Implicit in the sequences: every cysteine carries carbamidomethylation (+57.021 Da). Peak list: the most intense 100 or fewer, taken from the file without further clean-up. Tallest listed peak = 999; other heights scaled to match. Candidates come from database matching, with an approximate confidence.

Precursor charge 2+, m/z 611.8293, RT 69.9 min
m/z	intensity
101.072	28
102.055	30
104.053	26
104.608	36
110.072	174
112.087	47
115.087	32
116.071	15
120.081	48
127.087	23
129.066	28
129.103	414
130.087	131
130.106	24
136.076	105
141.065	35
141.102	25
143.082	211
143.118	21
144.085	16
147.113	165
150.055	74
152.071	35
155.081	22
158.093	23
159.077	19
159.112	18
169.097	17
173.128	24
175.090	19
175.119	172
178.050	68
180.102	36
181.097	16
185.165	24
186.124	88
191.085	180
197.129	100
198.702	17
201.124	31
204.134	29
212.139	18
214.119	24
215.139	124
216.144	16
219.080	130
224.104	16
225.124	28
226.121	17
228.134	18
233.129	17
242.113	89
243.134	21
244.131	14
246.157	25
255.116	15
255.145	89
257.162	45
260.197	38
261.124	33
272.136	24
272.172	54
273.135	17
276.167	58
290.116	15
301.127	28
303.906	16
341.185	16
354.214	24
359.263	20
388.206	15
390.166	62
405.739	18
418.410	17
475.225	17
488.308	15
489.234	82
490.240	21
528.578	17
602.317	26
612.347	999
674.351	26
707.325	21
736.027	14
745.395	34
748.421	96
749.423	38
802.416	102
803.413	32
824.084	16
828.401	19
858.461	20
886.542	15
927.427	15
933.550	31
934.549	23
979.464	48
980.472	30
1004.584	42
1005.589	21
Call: SMAGKPYEVIK
Reliability: 99%
Molecular formula: C55H91N13O16S
Calculated monoisotopic mass: 1221.6427 Da
Precursor error: +1.1 ppm
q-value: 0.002
Measured neutral mass: 1221.644 Da
Specificity: one end was not made by the enzyme
Stretches of unproven order: S1-M2, G4-K5, P6-Y7
Peak labels:
102.055 → E immonium
104.053 → M immonium
129.103 → y1-H2O
130.087 → y1-NH3
130.106 → y1-H2O isotope
136.076 → Y immonium
147.113 → y1
191.085 → a2
219.080 → b2
257.162 → internal AGK
260.197 → y2
290.116 → b3
354.214 → internal AGKP
359.263 → y3
390.166 → internal PYE
475.225 → b5
488.308 → y4
489.234 → internal PYEV
490.240 → internal PYEV isotope
602.317 → internal PYEVI
748.421 → y6
749.423 → y6 isotope
933.550 → y8
934.549 → y8 isotope
1004.584 → y9
1005.589 → y9 isotope

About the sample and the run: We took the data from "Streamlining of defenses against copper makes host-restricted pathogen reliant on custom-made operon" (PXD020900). The origin of the sample is Bordetella bronchiseptica. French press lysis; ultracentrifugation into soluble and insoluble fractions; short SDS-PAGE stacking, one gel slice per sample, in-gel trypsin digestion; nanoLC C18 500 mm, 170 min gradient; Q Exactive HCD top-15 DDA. The sample: material: cells; medium: Stainer-Scholte medium. Peptides were produced with trypsin as the protease. Spectrometer: Q Exactive.